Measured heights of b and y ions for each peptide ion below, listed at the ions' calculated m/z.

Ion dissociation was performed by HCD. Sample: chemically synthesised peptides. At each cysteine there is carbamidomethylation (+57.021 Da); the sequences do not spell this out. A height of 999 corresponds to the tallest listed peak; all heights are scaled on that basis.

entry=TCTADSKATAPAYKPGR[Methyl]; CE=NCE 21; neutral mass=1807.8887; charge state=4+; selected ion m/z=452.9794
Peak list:
262.086,180(b2) 343.209,110(y3) 363.133,20(b3) 382.666,10(b7 2+)
391.896,20(y11 3+) 401.732,60(y7 2+) 420.907,739(y12 3+) 437.251,20(y8 2+)
459.249,30(y13 3+) 471.304,10(y4) 482.928,80(y14 3+) 487.775,50(y9 2+)
516.611,999(y15 3+) 523.293,220(y10 2+) 549.197,160(b5) 569.954,300(y16 3+)
588.272,10(b12 2+) 634.367,20(y5) 688.370,10(y13 2+)
END

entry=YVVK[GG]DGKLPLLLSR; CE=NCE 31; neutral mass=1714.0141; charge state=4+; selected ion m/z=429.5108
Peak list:
175.119,160(y1) 188.121,30(y3 2+) 244.663,40(y4 2+) 262.151,380(y2)
263.139,360(b2) 349.732,100(y6 2+) 362.207,30(b3) 372.213,20(b9 3+)
375.235,999(y3) 452.748,10(b7 2+) 484.968,30(y12 3+) 485.297,20(b12 3+)
488.319,579(y4) 509.290,70(b8 2+) 556.345,20(y10 2+) 557.816,70(b9 2+)
601.403,90(y5) 604.345,10(b4) 614.358,40(b10 2+) 677.414,30(y11 2+)
698.456,210(y6) 727.443,20(b12 2+) 811.540,20(y7) 904.489,30(b7)
1017.573,50(b8)
END

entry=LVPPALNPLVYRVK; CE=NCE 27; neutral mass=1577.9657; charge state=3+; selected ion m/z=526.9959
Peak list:
213.160,107(b2) 437.779,27(y7 2+) 565.346,107(y4) 586.861,13(y10 2+)
635.388,213(y11 2+) 664.414,226(y5) 683.914,999(y12 2+) 874.551,27(y7)
END

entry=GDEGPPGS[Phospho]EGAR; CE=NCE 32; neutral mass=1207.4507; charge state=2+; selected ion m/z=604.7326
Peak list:
173.056,180(b2) 175.119,50(y1) 246.156,10(y2) 302.098,70(b3)
303.178,70(y3) 359.120,50(b4) 377.150,100(y7 2+) 425.676,999(y8 2+)
432.220,80(y4) 454.187,150(y9 2+) 456.173,40(b5) 599.219,40(y5)
753.293,400(y7) 850.345,190(y8) 907.367,90(y9)
END

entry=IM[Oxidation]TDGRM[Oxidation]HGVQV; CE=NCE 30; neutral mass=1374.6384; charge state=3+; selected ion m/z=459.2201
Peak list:
118.086,400(y1) 246.145,260(y2) 261.127,370(b2) 345.213,20(y3)
362.174,90(b3) 450.229,150(y8 2+) 477.201,180(b4) 487.713,120(b8 2+)
516.224,999(b9 2+) 558.267,380(y10 2+) 565.758,559(b10 2+) 629.787,270(b11 2+)
631.784,420(y11 2+)
END

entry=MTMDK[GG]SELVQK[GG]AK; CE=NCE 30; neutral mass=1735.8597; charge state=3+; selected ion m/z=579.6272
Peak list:
147.113,320(y1) 218.150,250(y2) 233.095,480(b2) 294.677,50(y4 2+)
344.211,80(y5 2+) 460.288,549(y3) 479.163,40(b4) 588.346,999(y4)
629.859,220(y9 2+) 687.415,949(y5) 721.301,80(b5) 752.893,410(y11 2+)
800.499,420(y6) 803.417,539(y12 2+) 929.541,260(y7) 937.375,130(b7)
1016.573,450(y8) 1050.459,180(b8) 1373.738,60(y10)
END

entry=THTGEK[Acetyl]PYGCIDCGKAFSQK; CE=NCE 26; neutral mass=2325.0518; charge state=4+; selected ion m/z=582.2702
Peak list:
147.113,50(y1) 239.114,100(b2) 275.171,10(y2) 340.162,80(b3)
348.669,280(b6 2+) 362.203,50(y3) 397.196,80(b7 2+) 438.537,20(y11 3+)
463.232,40(y8 2+) 478.727,30(b8 2+) 507.238,30(b9 2+) 509.272,30(y4)
520.745,60(y9 2+) 526.226,110(b5) 544.250,699(y14 3+) 577.287,140(y10 2+)
580.309,50(y5) 600.952,30(y15 3+) 657.302,170(y11 2+) 685.813,959(y12 2+)
696.331,539(b6) 765.425,40(y7) 767.345,310(y13 2+) 815.871,999(y14 2+)
925.456,60(y8) 956.447,10(b8) 1040.483,70(y9) 1153.567,10(y10)
END

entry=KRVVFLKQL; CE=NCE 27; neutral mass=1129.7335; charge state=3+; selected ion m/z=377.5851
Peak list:
132.102,608(y1) 192.640,39(b3 2+) 251.173,78(y4 2+) 260.160,490(y2)
285.203,118(b2) 315.708,137(b5 2+) 324.708,118(y5 2+) 372.250,725(b6 2+)
384.272,157(b3) 388.255,921(y3) 436.297,627(b7 2+) 483.340,392(b4)
500.327,588(b8 2+) 501.340,784(y4) 501.827,176(y8 2+) 630.409,431(b5)
648.408,490(y5) 743.493,999(b6) 871.588,333(b7)
END

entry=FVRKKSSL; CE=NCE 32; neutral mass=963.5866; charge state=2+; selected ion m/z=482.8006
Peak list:
132.102,629(y1) 219.134,460(y2) 330.221,629(b5 2+) 373.737,330(b6 2+)
403.245,260(b3) 417.253,969(b7 2+) 531.340,320(b4) 659.435,999(b5)
718.457,350(y6) 746.467,250(b6) 817.525,200(y7)
END

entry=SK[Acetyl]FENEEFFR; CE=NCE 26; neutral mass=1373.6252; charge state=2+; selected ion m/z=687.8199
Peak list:
175.119,60(y1) 258.145,859(b2) 322.187,80(y2) 405.213,170(b3)
469.256,100(y3) 534.256,50(b4) 598.298,100(y4) 644.304,60(y9 2+)
727.341,80(y5) 777.341,10(b6) 841.384,240(y6) 970.427,370(y7)
1117.495,999(y8)
END

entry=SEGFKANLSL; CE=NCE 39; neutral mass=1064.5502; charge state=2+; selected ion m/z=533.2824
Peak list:
132.102,999(y1) 217.082,999(b2) 219.134,959(y2) 274.103,440(b3)
332.218,20(y3) 367.677,20(b7 2+) 421.172,110(b4) 517.298,10(y5)
549.267,60(b5) 620.304,160(b6) 645.393,70(y6) 734.347,400(b7)
792.461,10(y7) 847.431,110(b8) 849.483,60(y8) 934.463,10(b9)
END

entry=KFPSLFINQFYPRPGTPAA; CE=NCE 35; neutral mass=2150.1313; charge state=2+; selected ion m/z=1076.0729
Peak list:
258.145,261(y3) 276.171,217(b2) 359.193,22(y4) 373.223,33(b3)
460.255,33(b4) 513.267,206(y6) 538.300,22(b9 2+) 573.340,76(b5)
669.368,98(y7) 720.408,65(b6) 766.421,999(y8) 833.492,65(b7)
929.484,500(y9) 938.491,130(y17 2+) 947.504,65(b16 2+) 1012.025,43(y18 2+)
1075.594,11(b9) 1076.552,945(y10) 1204.611,228(y11) 1222.662,22(b10)
1318.654,456(y12) 1385.725,11(b11) 1431.738,163(y13) 1578.806,43(y14)
END

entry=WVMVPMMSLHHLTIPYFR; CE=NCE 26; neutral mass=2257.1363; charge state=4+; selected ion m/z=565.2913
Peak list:
175.119,10(y1) 286.155,180(b2) 291.655,390(y4 2+) 322.187,30(y2)
348.197,20(y5 2+) 417.195,100(b3) 485.251,70(y3) 505.603,20(y12 3+)
516.264,170(b4) 521.926,20(b13 3+) 523.793,30(y8 2+) 559.621,10(b14 3+)
581.634,500(y14 3+) 582.303,999(y4) 592.322,70(y9 2+) 613.317,50(b5)
614.657,50(y15 3+) 648.864,30(y10 2+) 658.337,30(y16 3+) 675.319,10(b11 2+)
691.360,10(y17 3+) 692.380,180(y11 2+) 695.388,50(y5) 744.357,40(b6)
757.900,260(y12 2+) 782.385,40(b13 2+) 796.435,50(y6) 823.421,50(y13 2+)
871.947,380(y14 2+) 909.519,40(y7) 921.481,30(y15 2+) 1046.578,30(y8)
END

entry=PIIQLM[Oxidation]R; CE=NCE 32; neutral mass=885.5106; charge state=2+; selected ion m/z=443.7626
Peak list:
175.119,210(y1) 211.144,789(b2) 322.154,35(y2) 324.228,53(b3)
435.238,140(y3) 452.287,35(b4) 563.297,350(y4) 676.381,999(y5)
789.465,333(y6)
END